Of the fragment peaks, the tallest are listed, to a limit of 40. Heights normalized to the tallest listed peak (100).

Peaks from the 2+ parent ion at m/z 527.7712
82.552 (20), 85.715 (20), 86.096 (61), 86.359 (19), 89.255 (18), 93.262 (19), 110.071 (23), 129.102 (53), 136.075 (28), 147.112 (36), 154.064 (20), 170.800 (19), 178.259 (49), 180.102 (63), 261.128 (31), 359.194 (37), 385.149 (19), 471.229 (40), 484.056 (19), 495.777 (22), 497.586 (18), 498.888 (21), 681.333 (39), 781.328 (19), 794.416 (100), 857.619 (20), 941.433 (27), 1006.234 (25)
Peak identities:
* 147.11 = y(1)
* 359.19 = y(3)
* 681.33 = y(6)
* 794.42 = y(7)
* 941.43 = y(8)
* 471.23 = y(8) 2+
* 261.13 = b(2)
* 129.10 = y(1)-H2O
* 86.10 = L/I immonium
* 110.07 = H immonium
Likeliest peptide: IM[Oxidation]LANHPDK
Estimated probability: 99%
Not ruled out: n/a
Theoretical neutral mass: 1053.5277 Da | Intensity explained: 51% | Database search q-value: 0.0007

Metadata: Sample conditions: organism: Saccharomyces cerevisiae. The sample was digested using trypsin. Fragmentation used: HCD.